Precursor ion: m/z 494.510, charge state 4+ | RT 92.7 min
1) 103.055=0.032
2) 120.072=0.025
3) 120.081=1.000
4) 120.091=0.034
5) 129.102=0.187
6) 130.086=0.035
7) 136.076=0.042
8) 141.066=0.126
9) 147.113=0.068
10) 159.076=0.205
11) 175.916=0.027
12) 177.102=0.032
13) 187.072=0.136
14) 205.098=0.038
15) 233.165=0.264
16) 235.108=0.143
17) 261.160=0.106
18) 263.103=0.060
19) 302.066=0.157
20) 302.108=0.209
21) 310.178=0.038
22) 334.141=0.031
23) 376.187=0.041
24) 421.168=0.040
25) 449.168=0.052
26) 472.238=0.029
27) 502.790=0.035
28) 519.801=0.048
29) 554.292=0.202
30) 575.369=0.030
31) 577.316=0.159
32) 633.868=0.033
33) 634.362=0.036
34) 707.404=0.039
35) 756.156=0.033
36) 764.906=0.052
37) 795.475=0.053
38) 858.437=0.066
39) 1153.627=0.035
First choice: IFGEDFLN(deam)DKLKPFYK (almost certain, 99%)
PTMs: deamidation on N8
Molecular formula: C96H139N19O26
Explained intensity: 79%
Precursor neutral mass: 1974.011 Da
Residues whose order the peaks leave open: I1-F2, G3-E4, D9-K10, L11-K12, P13-F14
Ions assigned:
120.08 immonium F
233.17 a2
159.08 int(GE-28)
554.29 y4
129.10 y1-18
577.32 y9(2+)
235.11 int(DF-28)
187.07 int(GE)
261.16 b2
147.11 y1
263.10 int(DF)
795.48 y6
764.91 y12(2+)
449.17 int(FGED)
519.80 y8(2+)
136.08 immonium Y
376.19 int(DFL)
707.40 y11(2+)
310.18 y2
205.10 int(FG)
1153.63 y9
130.09 y1-17
633.87 y10(2+)
177.10 int(FG-28)
334.14 int(FGE)
472.24 int(LN(deam)DK)

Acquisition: This one is from Arabidopsis thaliana. Conditions of this sample: strain: Columbia-0; genotype: wild type. Protease: trypsin. Tandem mass spectra were obtained on Q Exactive HF by means of HCD fragmentation.